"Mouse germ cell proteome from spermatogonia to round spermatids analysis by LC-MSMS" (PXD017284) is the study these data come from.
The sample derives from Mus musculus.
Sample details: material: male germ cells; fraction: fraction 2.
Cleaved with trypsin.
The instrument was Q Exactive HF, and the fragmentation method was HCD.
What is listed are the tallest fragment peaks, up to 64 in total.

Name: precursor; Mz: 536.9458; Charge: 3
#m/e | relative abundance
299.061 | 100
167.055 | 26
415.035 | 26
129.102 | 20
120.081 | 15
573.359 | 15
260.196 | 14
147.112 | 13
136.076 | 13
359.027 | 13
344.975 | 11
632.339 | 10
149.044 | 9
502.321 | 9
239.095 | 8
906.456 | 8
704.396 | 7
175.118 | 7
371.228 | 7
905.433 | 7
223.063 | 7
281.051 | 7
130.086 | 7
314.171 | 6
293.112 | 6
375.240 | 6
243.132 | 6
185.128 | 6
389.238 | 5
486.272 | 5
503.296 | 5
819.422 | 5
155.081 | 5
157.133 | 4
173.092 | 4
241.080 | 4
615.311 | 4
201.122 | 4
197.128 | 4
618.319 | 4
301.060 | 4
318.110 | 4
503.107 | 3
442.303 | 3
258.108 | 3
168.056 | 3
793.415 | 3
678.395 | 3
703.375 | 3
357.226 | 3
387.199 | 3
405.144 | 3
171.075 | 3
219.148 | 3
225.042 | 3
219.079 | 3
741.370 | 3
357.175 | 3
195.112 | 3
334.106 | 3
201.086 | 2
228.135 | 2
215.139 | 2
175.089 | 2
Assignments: 147.11 y(1); 260.20 y(2); 389.24 y(3); 502.32 y(4); 573.36 y(5); 704.40 y(6); 819.42 y(7); 906.46 y(8); 375.24 b(3); 503.30 b(4); 632.34 b(5); 703.38 b(6); 905.43 b(8); 129.10 y(1)-H2O; 130.09 y(1)-NH3; 371.23 y(3)-H2O; 357.23 b(3)-H2O; 486.27 b(4)-NH3; 615.31 b(5)-NH3; 314.17 int. ALE; 318.11 int. DMA; 334.11 int. SDM; 357.18 int. VQE; 405.14 int. ASDM; 120.08 imm(F)
Top hit: KFVQEASDMALELK 99%
Mods: none
Chemical formula: C71H117N17O23S
Precursor error: -4.5 ppm
Explained intensity: 36%
Cleavages seen: 11 of 13
Source protein: Synaptonemal complex protein 1 (Sycp1, Q62209)
Protein positions: 526-539
Organism: Mus musculus
Order taken from the database: K1-V3